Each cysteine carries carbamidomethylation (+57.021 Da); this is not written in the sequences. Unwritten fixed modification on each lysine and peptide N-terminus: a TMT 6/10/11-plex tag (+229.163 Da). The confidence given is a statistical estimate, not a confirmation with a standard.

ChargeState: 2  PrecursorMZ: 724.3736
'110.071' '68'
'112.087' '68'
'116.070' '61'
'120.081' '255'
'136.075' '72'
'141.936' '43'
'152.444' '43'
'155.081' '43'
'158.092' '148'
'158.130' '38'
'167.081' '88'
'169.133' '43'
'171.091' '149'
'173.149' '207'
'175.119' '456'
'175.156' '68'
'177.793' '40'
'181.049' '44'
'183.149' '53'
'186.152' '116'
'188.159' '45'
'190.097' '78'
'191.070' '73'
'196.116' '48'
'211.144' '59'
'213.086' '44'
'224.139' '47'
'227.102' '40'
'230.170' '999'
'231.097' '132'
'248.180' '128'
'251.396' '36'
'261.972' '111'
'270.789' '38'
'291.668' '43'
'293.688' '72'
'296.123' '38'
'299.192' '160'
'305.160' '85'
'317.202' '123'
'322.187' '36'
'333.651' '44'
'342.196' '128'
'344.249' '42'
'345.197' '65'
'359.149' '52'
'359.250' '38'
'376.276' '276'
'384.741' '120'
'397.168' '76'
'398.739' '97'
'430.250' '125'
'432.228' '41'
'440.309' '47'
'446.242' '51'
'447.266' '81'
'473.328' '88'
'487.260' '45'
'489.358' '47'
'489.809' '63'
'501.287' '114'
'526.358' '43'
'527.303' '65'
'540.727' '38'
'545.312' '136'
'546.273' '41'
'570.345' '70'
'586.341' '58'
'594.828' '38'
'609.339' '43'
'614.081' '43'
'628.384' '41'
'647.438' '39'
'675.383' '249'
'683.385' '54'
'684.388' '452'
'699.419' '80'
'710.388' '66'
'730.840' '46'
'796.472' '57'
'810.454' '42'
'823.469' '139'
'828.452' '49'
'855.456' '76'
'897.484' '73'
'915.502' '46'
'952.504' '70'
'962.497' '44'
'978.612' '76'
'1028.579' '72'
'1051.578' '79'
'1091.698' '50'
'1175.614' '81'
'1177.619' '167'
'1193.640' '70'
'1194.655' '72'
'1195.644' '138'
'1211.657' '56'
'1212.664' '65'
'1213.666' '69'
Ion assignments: immonium R-NH3 = 112.09; immonium F = 120.08; y1-NH3 = 158.09; y1 = 175.12; intact tag = 230.17; y2-NH3 = 305.16; y2 = 322.19; b1 = 397.17; b3-H3PO4 = 527.30; y5 = 609.34; parent-H3PO4²⁺ = 675.38; y6 = 710.39; y7 = 823.47; b7-H3PO4 = 915.50; y8 = 952.50; b8-H3PO4 = 1028.58; y9 = 1051.58
Suggested sequence: S[Phospho]VELTSSLFR - 99%
Modifications: phosphorylation on S1 | Elemental formula: C58[13C]4H104N14[15N]O22P | Theoretical neutral mass: 1446.7323 Da | Precursor error: +0.3 ppm | Intensity explained: 31% | Species: Homo sapiens | Observed mass: 1446.733 Da | Cleavage: one end was not made by the enzyme | Order not fixed by the main ion series: S6-L8

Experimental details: Sample origin: Homo sapiens. Sample conditions: strain: HuCCT1; material: biliary tract cancer cells; extract: IMAC phosphopeptide enrichment. Protein digestion was performed with trypsin. Tandem mass spectra were obtained on Q Exactive.